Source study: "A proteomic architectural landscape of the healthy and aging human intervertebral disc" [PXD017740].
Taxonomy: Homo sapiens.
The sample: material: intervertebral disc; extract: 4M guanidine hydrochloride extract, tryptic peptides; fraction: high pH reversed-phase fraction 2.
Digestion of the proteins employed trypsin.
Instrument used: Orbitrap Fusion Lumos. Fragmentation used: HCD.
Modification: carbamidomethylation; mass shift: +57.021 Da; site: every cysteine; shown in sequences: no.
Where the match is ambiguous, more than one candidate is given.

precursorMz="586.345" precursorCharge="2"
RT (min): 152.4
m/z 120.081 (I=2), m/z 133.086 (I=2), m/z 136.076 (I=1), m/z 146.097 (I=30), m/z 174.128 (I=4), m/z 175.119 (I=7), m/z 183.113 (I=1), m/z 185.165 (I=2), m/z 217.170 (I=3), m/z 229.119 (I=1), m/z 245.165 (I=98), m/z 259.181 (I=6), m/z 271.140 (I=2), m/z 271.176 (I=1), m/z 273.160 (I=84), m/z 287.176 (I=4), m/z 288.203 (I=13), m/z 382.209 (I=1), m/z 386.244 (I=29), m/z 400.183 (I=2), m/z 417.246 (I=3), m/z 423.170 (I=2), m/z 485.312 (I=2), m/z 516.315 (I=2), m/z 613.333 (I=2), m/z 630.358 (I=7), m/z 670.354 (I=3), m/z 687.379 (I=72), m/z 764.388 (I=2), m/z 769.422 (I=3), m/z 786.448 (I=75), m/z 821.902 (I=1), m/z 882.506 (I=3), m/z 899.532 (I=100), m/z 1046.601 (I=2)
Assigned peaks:
175.119: y1 +R
288.203: y2 +I
417.246: y3 +E
516.315: y4 +V
630.358: y5 +N
687.379: y6 +G
786.448: y7 +V
899.532: y8 +L
1046.601: y9 +F
273.160: b2 +(+26.02)-VF
386.244: b3 +L
485.312: b4 +V
271.176: y2-NH3
613.333: y5-NH3
670.354: y6-NH3
769.422: y7-NH3
882.506: y8-NH3
245.165: a2
229.119: VE internal
271.140: VGN internal
400.183: GNVE internal
120.081: Imm-F
Interpretation: (+26.02)-VFLVGNVEIR (0.85)
Calculated monoisotopic mass: 1170.6761 Da; Intensity explained: 90%; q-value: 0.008; Protein match: Cartilage intermediate layer protein 2 (CILP2, Q8IUL8); Location: 713-722; Measured neutral mass: 1170.675 Da